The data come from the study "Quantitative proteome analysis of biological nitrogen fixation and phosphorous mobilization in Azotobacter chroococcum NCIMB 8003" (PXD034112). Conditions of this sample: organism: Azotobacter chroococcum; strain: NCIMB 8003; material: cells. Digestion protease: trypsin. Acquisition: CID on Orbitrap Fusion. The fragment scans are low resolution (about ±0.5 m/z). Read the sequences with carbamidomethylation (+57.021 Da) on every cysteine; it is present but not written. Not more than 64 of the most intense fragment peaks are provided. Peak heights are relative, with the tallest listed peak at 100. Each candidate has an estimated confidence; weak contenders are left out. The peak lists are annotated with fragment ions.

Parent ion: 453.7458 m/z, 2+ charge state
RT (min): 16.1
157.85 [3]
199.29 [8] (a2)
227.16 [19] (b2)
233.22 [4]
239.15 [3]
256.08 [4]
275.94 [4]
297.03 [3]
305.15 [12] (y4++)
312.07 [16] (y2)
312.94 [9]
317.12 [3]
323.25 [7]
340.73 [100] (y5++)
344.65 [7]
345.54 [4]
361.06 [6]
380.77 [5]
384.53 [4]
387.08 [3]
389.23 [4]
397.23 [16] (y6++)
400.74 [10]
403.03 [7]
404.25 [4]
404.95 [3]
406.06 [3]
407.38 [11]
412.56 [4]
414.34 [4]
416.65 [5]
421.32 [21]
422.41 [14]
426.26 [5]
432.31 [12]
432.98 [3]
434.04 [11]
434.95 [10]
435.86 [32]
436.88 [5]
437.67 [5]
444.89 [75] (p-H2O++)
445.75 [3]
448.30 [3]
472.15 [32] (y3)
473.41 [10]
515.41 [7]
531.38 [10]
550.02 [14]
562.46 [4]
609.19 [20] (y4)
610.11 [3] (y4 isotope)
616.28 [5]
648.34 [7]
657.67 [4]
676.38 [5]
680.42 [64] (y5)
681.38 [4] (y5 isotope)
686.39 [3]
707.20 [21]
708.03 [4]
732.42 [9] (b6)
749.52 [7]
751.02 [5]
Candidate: LLAHCHR - 99%
Formula: C38H63N15O9S | Mass error: +12.8 ppm | Precursor neutral mass: 905.477 Da | Residues the ladder does not order: none